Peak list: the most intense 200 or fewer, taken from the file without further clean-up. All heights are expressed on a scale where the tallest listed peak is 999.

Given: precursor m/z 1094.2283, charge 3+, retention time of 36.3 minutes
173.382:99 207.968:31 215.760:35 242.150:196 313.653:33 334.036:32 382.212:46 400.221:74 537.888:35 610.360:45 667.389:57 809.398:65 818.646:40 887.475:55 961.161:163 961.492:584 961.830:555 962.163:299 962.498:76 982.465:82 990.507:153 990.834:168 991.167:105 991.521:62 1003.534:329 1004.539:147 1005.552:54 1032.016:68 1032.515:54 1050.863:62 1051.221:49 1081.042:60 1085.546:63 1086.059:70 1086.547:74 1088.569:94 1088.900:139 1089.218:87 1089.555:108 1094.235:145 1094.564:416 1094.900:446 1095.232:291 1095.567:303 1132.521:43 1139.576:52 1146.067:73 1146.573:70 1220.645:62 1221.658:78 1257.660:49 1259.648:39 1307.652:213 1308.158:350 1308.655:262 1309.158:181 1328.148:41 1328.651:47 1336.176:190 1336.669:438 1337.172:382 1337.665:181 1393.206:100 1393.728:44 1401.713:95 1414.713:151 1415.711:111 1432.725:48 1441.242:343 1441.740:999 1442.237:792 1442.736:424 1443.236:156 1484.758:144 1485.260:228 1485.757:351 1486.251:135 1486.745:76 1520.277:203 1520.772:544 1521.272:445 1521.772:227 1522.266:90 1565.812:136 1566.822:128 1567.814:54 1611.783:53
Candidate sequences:
#1 LQASPLGPNLEVVNYRDPQADPLYGVNNAR (confidence 90%)
Molecular formula: C144H226N42O46
Mass error: -0.2 ppm
Intensity explained: 66%
Backbone bonds with an ion: 8 of 29
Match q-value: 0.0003
Protein match: N,N-dimethylformamidase beta subunit-like C-terminal domain-containing protein (FEAC_25180, A0A0D8FRJ6)
Protein's organism: Ferrimicrobium acidiphilum
Neutral mass: 3279.663 Da
Residues the ladder does not order: L1-Q2, P5-L6, P8-E11, V12-D17, P18-D21, P22-R30
Fragment matches: 242.150 -> b2 | 382.212 -> b4-H2O | 400.221 -> b4 | 610.360 -> b6 | 667.389 -> b7 | 1003.534 -> y9 | 1004.539 -> y9 13C | 1005.552 -> y9 13C2 | 1081.042 -> y19 2+ | 1088.569 -> precursor-NH3 3+ | 1088.900 -> precursor-NH3 3+ 13C | 1094.235 -> precursor 3+ | 1094.564 -> precursor 3+ 13C | 1094.900 -> precursor 3+ 13C2 | 1095.232 -> precursor 3+ 13C3 | 1139.576 -> b21 2+ | 1307.652 -> y23 2+ | 1308.158 -> y23 2+ 13C | 1308.655 -> y23 2+ 13C2 | 1309.158 -> y23 2+ 13C3 | 1336.176 -> y24 2+ | 1336.669 -> y24 2+ 13C | 1337.172 -> y24 2+ 13C2 | 1337.665 -> y24 2+ 13C3 | 1414.713 -> y13 | 1415.711 -> y13 13C | 1432.725 -> y26-NH3 2+ | 1441.242 -> y26 2+ | 1441.740 -> y26 2+ 13C | 1442.237 -> y26 2+ 13C2 | 1442.736 -> y26 2+ 13C3 | 1484.758 -> y27 2+ | 1485.260 -> y27 2+ 13C | 1485.757 -> y27 2+ 13C2 | 1486.251 -> y27 2+ 13C3 | 1520.277 -> y28 2+ | 1520.772 -> y28 2+ 13C | 1521.272 -> y28 2+ 13C2 | 1521.772 -> y28 2+ 13C3

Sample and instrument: This one is from Ferrimicrobium acidiphilum DSM 19497. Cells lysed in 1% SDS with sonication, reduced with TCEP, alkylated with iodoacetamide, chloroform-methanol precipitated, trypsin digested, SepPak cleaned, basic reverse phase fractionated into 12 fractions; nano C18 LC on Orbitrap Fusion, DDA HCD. Recorded for this sample: strain: DSM 19497; material: cells. The peptides come from proteins digested with trypsin. Run on Orbitrap Fusion, fragmented with HCD.